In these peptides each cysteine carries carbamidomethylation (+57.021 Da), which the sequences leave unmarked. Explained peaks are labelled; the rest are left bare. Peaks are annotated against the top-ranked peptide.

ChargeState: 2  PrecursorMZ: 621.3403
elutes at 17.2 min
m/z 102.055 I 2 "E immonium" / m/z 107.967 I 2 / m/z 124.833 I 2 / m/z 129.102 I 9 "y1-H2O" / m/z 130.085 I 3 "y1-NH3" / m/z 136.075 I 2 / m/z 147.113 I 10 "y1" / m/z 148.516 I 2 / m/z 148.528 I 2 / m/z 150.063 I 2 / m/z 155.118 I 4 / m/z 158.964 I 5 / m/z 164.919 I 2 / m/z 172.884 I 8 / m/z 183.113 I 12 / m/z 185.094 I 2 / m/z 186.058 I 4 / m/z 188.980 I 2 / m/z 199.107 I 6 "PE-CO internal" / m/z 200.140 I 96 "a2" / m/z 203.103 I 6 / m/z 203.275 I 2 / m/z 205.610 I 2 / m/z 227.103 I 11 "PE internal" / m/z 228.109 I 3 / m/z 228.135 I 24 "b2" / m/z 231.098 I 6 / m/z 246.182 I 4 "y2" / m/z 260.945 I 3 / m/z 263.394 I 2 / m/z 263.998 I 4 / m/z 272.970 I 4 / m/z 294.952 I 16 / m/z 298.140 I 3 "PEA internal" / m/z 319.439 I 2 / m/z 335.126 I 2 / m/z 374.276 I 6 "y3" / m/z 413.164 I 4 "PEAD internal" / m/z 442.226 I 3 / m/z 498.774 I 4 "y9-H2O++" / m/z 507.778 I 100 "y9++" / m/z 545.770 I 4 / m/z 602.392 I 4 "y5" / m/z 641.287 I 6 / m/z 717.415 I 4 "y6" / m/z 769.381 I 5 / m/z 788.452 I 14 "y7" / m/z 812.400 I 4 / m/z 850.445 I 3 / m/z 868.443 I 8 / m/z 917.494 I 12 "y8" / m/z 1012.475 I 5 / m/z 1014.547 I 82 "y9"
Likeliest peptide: NLPEADLDKVK
Conf.: confident, 99%
Theoretical neutral mass: 1240.6663 Da
Precursor mass error: -0.2 ppm
Matched intensity: 73%
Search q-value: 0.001
Protein match: Replication timing regulatory factor 1 S homeolog (rif1.S, I6N3H5)
Location: 1411-1421
Taxon: Xenopus laevis
Order not fixed by the main ion series: N1-L2, L7-D8

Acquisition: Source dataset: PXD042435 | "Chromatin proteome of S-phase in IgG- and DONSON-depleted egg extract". Sample source (organism): Xenopus laevis. The sample: material: egg extract replicating chromatin; fraction: band 03. enzyme=trypsin. Instrument for these spectra: Orbitrap Fusion Lumos.